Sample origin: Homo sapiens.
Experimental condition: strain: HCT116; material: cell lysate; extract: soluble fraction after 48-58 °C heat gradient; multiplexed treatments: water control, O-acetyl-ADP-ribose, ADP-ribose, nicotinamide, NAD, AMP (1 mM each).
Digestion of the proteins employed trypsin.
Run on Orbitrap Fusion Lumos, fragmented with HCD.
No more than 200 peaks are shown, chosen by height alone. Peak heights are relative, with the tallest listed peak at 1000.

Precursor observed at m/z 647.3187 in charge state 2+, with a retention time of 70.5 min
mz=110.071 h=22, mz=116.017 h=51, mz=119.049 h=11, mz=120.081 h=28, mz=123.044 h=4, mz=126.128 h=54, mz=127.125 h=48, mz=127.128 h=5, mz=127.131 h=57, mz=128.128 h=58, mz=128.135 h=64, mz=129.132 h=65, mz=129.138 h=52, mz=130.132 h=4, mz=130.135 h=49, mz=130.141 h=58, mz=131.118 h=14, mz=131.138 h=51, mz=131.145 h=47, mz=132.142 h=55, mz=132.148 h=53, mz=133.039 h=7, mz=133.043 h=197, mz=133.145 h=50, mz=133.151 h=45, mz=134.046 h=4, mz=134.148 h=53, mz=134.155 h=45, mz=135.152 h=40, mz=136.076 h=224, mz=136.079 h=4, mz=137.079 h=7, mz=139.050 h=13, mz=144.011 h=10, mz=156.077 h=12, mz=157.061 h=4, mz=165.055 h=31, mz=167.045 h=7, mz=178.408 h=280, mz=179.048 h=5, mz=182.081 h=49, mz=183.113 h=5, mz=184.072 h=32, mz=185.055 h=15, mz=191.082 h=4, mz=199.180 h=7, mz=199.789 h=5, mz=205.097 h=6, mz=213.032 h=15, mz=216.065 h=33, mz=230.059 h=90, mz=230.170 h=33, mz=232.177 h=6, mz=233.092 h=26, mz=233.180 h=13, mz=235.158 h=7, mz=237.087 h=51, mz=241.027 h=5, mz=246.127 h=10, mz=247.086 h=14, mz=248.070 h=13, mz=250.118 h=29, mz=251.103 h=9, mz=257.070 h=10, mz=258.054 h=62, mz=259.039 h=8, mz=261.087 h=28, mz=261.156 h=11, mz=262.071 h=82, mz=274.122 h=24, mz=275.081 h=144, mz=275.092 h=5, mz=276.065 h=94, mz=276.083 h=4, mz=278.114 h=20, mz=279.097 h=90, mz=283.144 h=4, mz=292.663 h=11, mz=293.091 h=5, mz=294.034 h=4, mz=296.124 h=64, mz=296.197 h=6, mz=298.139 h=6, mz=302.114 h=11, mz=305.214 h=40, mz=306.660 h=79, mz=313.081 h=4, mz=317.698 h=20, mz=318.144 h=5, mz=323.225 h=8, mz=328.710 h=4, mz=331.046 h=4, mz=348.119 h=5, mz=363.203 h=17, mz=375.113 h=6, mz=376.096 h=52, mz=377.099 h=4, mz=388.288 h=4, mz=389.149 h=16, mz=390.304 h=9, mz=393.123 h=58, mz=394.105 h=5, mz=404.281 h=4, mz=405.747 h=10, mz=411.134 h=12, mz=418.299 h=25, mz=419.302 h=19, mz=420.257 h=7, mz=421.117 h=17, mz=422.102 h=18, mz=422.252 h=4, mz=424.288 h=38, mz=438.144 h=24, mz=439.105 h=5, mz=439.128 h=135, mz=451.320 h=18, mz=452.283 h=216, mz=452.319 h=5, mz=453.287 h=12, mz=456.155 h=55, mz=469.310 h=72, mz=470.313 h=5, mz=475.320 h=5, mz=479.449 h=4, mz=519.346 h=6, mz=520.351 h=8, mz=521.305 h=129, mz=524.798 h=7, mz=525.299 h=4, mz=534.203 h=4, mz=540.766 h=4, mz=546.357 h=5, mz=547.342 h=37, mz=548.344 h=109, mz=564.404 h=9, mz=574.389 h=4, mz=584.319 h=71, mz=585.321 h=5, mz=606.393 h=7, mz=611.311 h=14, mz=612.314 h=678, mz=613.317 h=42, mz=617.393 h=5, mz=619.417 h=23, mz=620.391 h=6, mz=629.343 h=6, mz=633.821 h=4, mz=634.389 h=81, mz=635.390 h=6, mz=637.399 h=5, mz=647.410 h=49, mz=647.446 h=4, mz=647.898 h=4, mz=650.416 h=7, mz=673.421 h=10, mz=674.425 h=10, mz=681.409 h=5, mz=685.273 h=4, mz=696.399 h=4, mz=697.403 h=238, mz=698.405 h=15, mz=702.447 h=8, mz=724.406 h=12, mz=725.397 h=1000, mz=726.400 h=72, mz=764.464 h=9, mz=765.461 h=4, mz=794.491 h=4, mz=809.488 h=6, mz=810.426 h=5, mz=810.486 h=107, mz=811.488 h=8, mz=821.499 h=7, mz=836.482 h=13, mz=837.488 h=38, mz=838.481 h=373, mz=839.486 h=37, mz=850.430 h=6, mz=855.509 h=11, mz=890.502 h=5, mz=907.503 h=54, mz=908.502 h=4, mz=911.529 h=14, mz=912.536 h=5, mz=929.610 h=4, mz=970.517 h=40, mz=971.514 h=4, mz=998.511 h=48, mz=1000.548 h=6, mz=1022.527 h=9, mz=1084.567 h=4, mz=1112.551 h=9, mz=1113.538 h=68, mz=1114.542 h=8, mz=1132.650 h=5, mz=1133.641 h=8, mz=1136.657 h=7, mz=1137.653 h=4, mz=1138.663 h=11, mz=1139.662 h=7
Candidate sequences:
  [TMTpro]-FC[Carbamidomethyl]LIC[Carbamidomethyl]NY [99%]
Modified residues: a TMTpro tag on the N-terminus, carbamidomethylation on C2 and carbamidomethylation on C5 | Elemental formula: C52[13C]7H89N11[15N]2O15S2 | Mass error: +0.8 ppm | Backbone bonds with an ion: 6 of 6 | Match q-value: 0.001 | Measured neutral mass: 1292.623 Da | Peptide ends: one end was not made by the enzyme
Explained peaks:
b3 725.40
b2 612.31
b4 838.48
a3 697.40
imm Y 136.08
b1 452.28
imm C(cam) 133.04
int. C[Carbamidomethyl]N 275.08
y3-NH3 439.13
a4 810.49
y2-NH3 279.10
b3 M+1 726.40
a2 584.32
reporter 129.13
reporter 128.14
y2 296.12
reporter 130.14
reporter 128.13
reporter 127.13
y3 456.16
reporter 132.14
reporter 126.13
reporter 132.15
reporter 134.15
reporter 129.14
reporter 131.14
reporter 133.15
reporter 130.14
y1 182.08
reporter 127.13
b5 998.51
reporter 131.15
reporter 134.16
reporter 133.15
b2 M+1 613.32
a5 970.52
reporter 135.15
whole tag 305.21
a1 424.29
b4 M+1 839.49
imm F 120.08
int. C[Carbamidomethyl]L 274.12
y3-H2O 438.14
y2-H2O 278.11
a3 M+1 698.41
int. C[Carbamidomethyl]N-CO 247.09
b1 M+1 453.29
int. C[Carbamidomethyl]L-CO 246.13
b6 1112.55
a4 M+1 811.49
imm Y M+1 137.08
a2 M+1 585.32
reporter 127.13
a6 1084.57
reporter 130.13
a5 M+1 971.51
int. C[Carbamidomethyl]N M+1 276.08
imm C(cam) M+1 134.05